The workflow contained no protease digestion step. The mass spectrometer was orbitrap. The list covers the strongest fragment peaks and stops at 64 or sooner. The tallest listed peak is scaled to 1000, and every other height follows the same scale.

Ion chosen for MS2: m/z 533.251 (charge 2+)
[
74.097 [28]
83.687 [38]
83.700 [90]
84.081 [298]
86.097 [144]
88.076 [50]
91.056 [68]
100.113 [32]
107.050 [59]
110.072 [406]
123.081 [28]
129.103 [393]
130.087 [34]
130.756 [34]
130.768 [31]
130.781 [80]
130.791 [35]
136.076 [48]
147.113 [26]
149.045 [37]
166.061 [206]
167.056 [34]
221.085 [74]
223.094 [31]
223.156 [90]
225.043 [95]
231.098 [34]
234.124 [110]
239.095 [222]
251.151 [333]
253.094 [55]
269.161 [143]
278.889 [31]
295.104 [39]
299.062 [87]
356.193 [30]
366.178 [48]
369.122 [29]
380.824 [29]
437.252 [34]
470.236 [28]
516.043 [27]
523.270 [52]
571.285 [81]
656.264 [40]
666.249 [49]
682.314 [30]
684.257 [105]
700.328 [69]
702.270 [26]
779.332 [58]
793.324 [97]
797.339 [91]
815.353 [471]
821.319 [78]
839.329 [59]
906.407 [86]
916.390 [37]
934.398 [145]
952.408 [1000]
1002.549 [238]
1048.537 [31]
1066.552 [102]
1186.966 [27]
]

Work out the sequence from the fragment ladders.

Given a precursor m/z of 533.251 and a charge of 2+, the neutral mass equals 1064.487 Da.

y ions in order from the C-terminus, measured from water plus a proton (19.018):
y2 269.161: +250.143 = a gap that fits H + L/I (order open)
y3 356.193: +87.032 = S
y 470.236: +114.043 = a gap consistent with N, or G + G
y 571.285: +101.049 = T
y 700.328: +129.043 = E
y 815.353: +115.025 = D
y 952.408: +137.055 = H
Difference between MH+ and the last y ion: 113.09 = L/I

Series: b; read from: N-terminus; start: a proton (1.007):
b2 251.151: +250.144 = a gap that fits H + L/I (order open)
b3 366.178: +115.027 = D
b 797.339: +431.161 = a stretch that the mass alone does not identify
b 934.398: +137.059 = H
From the end of the b ladder to the whole peptide (MH+, less water): 113.09 = L/I

Sequence with mass gaps: LHDET[114.043]SHL. L = Leu or Ile.

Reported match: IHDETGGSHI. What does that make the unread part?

GG accounts for the 114.043 gap (calc. 114.043).
Total: 1064.489 Da calculated, 1064.487 Da from the precursor.

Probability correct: 0.99
Assigned peaks: 86.097 [imm L/I], 110.072 [imm H], 223.156 [a2], 231.098 [int(ET)], 251.151 [b2], 253.094 [int(HD)], 269.161 [y2], 356.193 [y3], 366.178 [b3], 470.236 [y5], 571.285 [y6], 682.314 [y7-H2O], 700.328 [y7], 779.332 [b8-H2O], 797.339 [b8], 815.353 [y8], 906.407 [a9], 916.390 [b9-H2O], 934.398 [b9], 952.408 [y9]